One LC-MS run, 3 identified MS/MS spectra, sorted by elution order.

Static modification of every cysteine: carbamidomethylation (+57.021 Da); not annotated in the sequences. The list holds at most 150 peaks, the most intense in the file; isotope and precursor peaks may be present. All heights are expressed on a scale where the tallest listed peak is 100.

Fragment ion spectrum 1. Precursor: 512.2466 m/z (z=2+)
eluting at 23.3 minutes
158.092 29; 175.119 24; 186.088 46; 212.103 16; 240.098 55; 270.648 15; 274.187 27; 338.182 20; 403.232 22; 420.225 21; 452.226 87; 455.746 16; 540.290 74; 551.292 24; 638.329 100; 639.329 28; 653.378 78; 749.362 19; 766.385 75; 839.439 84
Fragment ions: 158.092 [y1-NH3]; 175.119 [y1]; 240.098 [b2-H2O]; 338.182 [y2]; 452.226 [y3]; 551.292 [y4]; 638.329 [y5]; 639.329 [y5 isotope]; 749.362 [y6-NH3]; 766.385 [y6]
Candidate peptides:
#1 EQQSVNYR	99%
PTMs: none
Precursor mass error: +0.5 ppm
Intensity explained: 54%

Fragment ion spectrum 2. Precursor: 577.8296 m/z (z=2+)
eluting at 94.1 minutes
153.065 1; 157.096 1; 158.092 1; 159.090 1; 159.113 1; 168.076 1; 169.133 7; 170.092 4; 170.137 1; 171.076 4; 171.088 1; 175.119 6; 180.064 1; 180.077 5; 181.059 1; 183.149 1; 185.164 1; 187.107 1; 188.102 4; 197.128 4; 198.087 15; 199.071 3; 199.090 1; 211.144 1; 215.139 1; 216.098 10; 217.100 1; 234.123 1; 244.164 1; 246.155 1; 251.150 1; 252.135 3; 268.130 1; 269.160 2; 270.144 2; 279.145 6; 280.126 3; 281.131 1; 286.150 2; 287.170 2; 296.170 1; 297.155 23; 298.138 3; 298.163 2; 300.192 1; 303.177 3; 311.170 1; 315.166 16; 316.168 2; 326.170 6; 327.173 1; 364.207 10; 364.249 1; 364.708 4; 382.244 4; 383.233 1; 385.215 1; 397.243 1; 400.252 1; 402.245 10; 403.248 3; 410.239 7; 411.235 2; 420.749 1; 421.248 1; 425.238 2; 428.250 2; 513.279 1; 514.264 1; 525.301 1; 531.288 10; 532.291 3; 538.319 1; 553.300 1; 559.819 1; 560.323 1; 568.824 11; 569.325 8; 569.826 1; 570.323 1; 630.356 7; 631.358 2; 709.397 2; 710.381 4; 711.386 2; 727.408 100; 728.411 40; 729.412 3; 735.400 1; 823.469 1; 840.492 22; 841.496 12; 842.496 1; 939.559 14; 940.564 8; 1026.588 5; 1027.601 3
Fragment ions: 157.096 [int VG]; 158.092 [y1-NH3]; 159.113 [int SV-CO]; 169.133 [int PV-CO]; 170.137 [int PV-CO isotope]; 175.119 [y1]; 183.149 [int LP-CO]; 187.107 [int SV]; 188.102 [a2]; 197.128 [int PV]; 198.087 [b2-H2O]; 199.071 [b2-NH3]; 199.090 [b2-H2O isotope]; 211.144 [int LP]; 216.098 [b2]; 217.100 [b2 isotope]; 246.155 [y2]; 286.150 [y3-NH3]; 287.170 [a3]; 297.155 [b3-H2O]; 298.138 [b3-NH3]; 300.192 [int SVL]; 303.177 [y3]; 315.166 [b3]; 316.168 [b3 isotope]; 326.170 [int PVE]; 327.173 [int PVE isotope]; 364.207 [y7 2+]; 364.708 [y7 2+ isotope]; 385.215 [y4-NH3]; 397.243 [int SVLP]; 400.252 [a4]; 402.245 [y4]; 403.248 [y4 isotope]; 410.239 [b4-H2O]; 420.749 [y8 2+]; 421.248 [y8 2+ isotope]; 425.238 [int PVEV]; 428.250 [b4]; 513.279 [y5-H2O]; 514.264 [y5-NH3]; 525.301 [b5]; 531.288 [y5]; 532.291 [y5 isotope]; 553.300 [int PVEVGA]; 568.824 [prec-H2O 2+]; 569.325 [prec-H2O 2+ isotope]; 569.826 [prec-H2O 2+ 2nd isotope]; 570.323 [prec-H2O 2+ 3rd isotope]; 630.356 [y6]; 631.358 [y6 isotope]; 709.397 [y7-H2O]; 710.381 [y7-NH3]; 711.386 [y7-NH3 isotope]; 727.408 [y7]; 728.411 [y7 isotope]; 729.412 [y7 2nd isotope]; 735.400 [b7-H2O]; 823.469 [y8-NH3]; 840.492 [y8]; 841.496 [y8 isotope]; 842.496 [y8 2nd isotope]; 939.559 [y9]; 940.564 [y9 isotope]; 1026.588 [y10]
Candidate peptides:
#1 QSVLPVEVGAR	99%
PTMs: none
Precursor mass error: -0.8 ppm
Intensity explained: 88%

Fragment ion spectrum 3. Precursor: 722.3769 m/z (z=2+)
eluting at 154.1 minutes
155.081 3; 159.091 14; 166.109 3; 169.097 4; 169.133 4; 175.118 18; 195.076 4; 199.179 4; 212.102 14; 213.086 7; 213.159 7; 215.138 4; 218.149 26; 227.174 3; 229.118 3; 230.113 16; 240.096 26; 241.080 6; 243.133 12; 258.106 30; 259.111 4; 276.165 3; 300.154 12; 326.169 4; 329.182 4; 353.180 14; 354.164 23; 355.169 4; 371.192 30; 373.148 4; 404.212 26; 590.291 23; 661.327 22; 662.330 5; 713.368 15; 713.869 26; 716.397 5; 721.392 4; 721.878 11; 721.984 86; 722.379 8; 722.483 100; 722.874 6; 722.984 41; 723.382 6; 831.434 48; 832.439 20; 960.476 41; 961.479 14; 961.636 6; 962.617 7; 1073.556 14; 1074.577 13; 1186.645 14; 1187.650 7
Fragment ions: 159.091 [imm. W]; 199.179 [int LL-CO]; 215.138 [int EL-CO]; 218.149 [y2]; 227.174 [int LL]; 230.113 [a2]; 240.096 [b2-H2O]; 241.080 [b2-NH3]; 243.133 [int EL]; 258.106 [b2]; 259.111 [b2 isotope]; 300.154 [int LEG]; 329.182 [y3-H2O]; 353.180 [b3-H2O]; 354.164 [b3-NH3]; 355.169 [b3-NH3 isotope]; 371.192 [b3]; 373.148 [int WGE]; 404.212 [y4]; 590.291 [y5]; 661.327 [y6]; 662.330 [y6 isotope]; 713.368 [prec-H2O 2+]; 713.869 [prec-NH3 2+]; 722.379 [prec 2+]; 831.434 [y8]; 832.439 [y8 isotope]; 960.476 [y9]; 961.479 [y9 isotope]; 1073.556 [y10]; 1186.645 [y11]; 1187.650 [y11 isotope]
Candidate peptides:
#1 QELLEGLAWGEAK	99%
PTMs: none
Precursor mass error: -0.9 ppm
Intensity explained: 59%

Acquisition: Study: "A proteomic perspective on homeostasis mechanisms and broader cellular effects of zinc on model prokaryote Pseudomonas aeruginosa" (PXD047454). The sample was prepared from Pseudomonas aeruginosa PAO1. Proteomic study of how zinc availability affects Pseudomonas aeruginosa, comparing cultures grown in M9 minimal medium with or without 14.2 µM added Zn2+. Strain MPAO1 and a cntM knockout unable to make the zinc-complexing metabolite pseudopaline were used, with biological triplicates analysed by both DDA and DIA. Cell pellets lysed in HEPES/SDS, benzonase, DTT/iodoacetamide, magnetic bead (SP3-like) clean-up, trypsin digestion; C18 nanoLC 240-min gradient on Q Exactive, DDA top10 and DIA 24 m/z windows. Experimental condition: material: cells; medium: M9 minimal medium; time: 16 h (mid-log phase). Digestion enzyme: trypsin. The instrument was Q Exactive.